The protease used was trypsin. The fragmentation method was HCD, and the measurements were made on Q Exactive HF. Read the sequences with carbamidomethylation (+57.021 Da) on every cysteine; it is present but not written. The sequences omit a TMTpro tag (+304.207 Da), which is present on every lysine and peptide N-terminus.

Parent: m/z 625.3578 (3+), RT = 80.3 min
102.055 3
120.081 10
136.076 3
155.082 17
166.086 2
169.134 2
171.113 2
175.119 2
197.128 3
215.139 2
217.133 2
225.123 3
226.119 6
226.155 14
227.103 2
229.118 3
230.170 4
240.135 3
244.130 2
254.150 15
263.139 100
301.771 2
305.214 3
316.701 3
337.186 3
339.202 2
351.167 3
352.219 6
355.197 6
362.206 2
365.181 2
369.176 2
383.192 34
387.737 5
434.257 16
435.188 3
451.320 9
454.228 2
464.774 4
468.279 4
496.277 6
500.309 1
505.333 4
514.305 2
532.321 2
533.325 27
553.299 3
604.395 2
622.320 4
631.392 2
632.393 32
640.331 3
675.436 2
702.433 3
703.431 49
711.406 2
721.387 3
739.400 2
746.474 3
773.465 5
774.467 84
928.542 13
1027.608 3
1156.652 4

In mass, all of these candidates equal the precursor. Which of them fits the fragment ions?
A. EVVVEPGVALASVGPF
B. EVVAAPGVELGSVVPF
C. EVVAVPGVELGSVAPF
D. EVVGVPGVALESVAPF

Result: B, EVVAAPGVELGSVVPF. For the b and y ions, the match counts are 5 for A, 11 for B, 6 for C and 5 for D.

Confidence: 99%
Ion assignments: [(102.055, "immonium E"), (120.081, "immonium F"), (155.082, "PG internal"), (166.086, "y1"), (169.134, "VP-CO internal"), (171.113, "VA internal"), (197.128, "VP internal"), (226.119, "APG internal"), (229.118, "VE internal"), (240.135, "AAP internal"), (244.130, "GSV internal"), (254.150, "PGV internal"), (263.139, "y2"), (305.214, "tag ion"), (339.202, "VAAP internal"), (362.206, "y3"), (383.192, "PGVE internal"), (434.257, "b1"), (496.277, "PGVEL internal"), (505.333, "a2"), (533.325, "b2"), (553.299, "PGVELG internal"), (604.395, "a3"), (632.393, "b3"), (675.436, "a4"), (703.431, "b4"), (746.474, "a5"), (774.467, "b5"), (928.542, "b7"), (1027.608, "b8"), (1156.652, "b9")]